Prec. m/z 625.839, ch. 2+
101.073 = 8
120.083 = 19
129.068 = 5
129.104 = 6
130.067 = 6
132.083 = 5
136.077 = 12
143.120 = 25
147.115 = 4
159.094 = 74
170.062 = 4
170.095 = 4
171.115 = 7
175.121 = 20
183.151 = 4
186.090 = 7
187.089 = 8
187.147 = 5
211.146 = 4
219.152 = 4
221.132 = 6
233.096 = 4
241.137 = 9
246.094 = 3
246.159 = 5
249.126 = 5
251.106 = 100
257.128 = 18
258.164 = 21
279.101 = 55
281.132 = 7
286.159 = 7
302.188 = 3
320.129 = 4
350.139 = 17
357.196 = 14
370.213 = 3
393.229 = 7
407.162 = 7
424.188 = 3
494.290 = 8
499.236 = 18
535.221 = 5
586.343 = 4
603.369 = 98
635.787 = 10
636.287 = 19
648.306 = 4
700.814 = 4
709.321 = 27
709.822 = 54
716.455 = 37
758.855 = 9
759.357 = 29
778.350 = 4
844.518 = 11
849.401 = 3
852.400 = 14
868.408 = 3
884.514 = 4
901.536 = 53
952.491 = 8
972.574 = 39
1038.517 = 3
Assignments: y1 +R = 175.121, y2 +A = 246.159, y3 +F = 393.229, y5 +PI = 603.369, y5++ = 302.188, y6 +L = 716.455, y7 +Q = 844.518, y8 +G = 901.536, y9 +A = 972.574, b2 +DY = 279.101, b3 +A = 350.139, b4 +G = 407.162, b5 +Q = 535.221, b6 +L = 648.306, y5-NH3 = 586.343, y8-NH3 = 884.514, a2 = 251.106, internal AG = 129.068, internal LP-CO = 183.151, internal GQ = 186.090, internal LP = 211.146, internal AGQ = 257.128, internal AGQL = 370.213, Imm-Q = 101.073, Imm-F = 120.083, Imm-Y = 136.077
Rank 1: DYAGQLPIFAR
Chance of being right: 0.99
Modifications: none; Chemical formula: C58H87N15O16; Explained intensity: 55%; Bond coverage: 8 of 10; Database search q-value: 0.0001; Precursor neutral mass: 1249.663 Da; Order not fixed by the main ion series: D1-Y2, P7-I8

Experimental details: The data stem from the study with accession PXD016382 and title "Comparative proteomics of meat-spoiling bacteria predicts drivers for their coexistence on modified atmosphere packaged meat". Recorded for this sample: material: bacterial cells; medium: meat simulation medium; time: exponential growth phase. The digestion used trypsin. Fragmentation by HCD; spectra measured on Q Exactive HF-X.